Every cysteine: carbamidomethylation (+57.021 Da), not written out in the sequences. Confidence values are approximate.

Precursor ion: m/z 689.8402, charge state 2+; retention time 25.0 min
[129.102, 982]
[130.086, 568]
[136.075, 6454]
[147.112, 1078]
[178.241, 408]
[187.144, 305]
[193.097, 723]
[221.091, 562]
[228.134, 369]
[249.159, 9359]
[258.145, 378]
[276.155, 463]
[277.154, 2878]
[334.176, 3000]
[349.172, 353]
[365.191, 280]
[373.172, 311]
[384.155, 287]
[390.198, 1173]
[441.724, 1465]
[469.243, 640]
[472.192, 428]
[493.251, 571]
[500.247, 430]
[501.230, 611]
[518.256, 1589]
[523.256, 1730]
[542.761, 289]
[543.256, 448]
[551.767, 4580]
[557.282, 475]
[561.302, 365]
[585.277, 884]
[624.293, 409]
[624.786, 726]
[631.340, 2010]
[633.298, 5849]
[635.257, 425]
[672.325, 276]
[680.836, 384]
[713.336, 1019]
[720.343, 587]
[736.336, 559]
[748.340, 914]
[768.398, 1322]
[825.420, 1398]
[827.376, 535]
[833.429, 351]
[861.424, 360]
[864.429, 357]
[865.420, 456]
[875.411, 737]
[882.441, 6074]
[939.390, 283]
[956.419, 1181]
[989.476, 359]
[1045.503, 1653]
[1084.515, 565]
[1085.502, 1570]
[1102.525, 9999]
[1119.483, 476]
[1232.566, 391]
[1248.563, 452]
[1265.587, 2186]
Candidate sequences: {"IYGYGGHLQNEK": 0.99}
Modifications: none
Precursor error: -1.4 ppm
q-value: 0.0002
Observed mass: 1377.666 Da
Identified fragments: y1-H2O at 129.10 | y1-NH3 at 130.09 | imm Y at 136.08 | y1 at 147.11 | int. YG-CO at 193.10 | int. YG at 221.09 | a2 at 249.16 | y2-H2O at 258.15 | y2 at 276.16 | b2 at 277.15 | b3 at 334.18 | int. GGHL at 365.19 | y3-NH3 at 373.17 | int. YGY at 384.16 | y3 at 390.20 | y8^2 at 441.72 | int. HLQN at 493.25 | y4-H2O at 500.25 | y4-NH3 at 501.23 | y4 at 518.26 | y9^2 at 523.26 | y10-H2O^2 at 542.76 | b10-H2O^2 at 543.26 | y10^2 at 551.77 | y11-H2O^2 at 624.29 | y11-NH3^2 at 624.79 | y5 at 631.34 | y11^2 at 633.30 | prec-H2O^2 at 680.84 | a7 at 720.34 | b7 at 748.34 | y6 at 768.40 | y7 at 825.42 | a8 at 833.43 | b8 at 861.42 | y8-H2O at 864.43 | y8-NH3 at 865.42 | y8 at 882.44 | b9 at 989.48 | y9 at 1045.50 | y10-H2O at 1084.52 | y10 at 1102.53 | b11 at 1232.57 | y11-NH3 at 1248.56 | y11 at 1265.59

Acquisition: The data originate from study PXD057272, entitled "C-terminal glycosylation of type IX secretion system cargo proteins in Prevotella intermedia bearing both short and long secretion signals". Source species: Prevotella intermedia ATCC 25611 = DSM 20706. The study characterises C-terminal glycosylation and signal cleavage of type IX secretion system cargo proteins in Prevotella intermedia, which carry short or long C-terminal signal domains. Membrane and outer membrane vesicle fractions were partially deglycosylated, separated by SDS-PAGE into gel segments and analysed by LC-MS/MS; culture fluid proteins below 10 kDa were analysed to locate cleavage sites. Experimental condition: strain: ATCC 25611; medium: brain-heart infusion and tryptic soy broth with hemin, vitamin K and cysteine; time: 24 h growth. Proteolysis was carried out with trypsin. These are HCD spectra acquired on Orbitrap Fusion Lumos.